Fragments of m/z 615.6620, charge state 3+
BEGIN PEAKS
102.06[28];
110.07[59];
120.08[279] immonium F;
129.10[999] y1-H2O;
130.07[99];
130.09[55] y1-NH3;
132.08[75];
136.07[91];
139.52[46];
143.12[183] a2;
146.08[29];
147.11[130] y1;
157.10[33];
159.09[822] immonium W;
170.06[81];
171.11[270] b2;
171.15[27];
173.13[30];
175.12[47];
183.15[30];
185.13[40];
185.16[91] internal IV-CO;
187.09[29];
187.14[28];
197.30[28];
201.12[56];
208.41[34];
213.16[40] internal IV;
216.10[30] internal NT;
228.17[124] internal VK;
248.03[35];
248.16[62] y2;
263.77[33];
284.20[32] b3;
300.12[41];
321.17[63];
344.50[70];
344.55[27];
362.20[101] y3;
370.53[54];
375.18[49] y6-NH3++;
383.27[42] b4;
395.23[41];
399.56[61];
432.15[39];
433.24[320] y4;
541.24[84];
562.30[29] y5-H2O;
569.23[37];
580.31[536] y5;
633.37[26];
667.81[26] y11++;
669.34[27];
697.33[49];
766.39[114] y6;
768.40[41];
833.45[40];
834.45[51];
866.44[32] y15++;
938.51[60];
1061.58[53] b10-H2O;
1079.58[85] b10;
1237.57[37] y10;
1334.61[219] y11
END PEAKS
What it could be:
1) LGIVKPWN(-17.03)STWFANTK: 0.70
Measured neutral mass: 1843.964 Da

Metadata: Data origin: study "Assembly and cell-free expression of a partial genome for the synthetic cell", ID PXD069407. Protein digestion was performed with trypsin. Acquired on Q Exactive.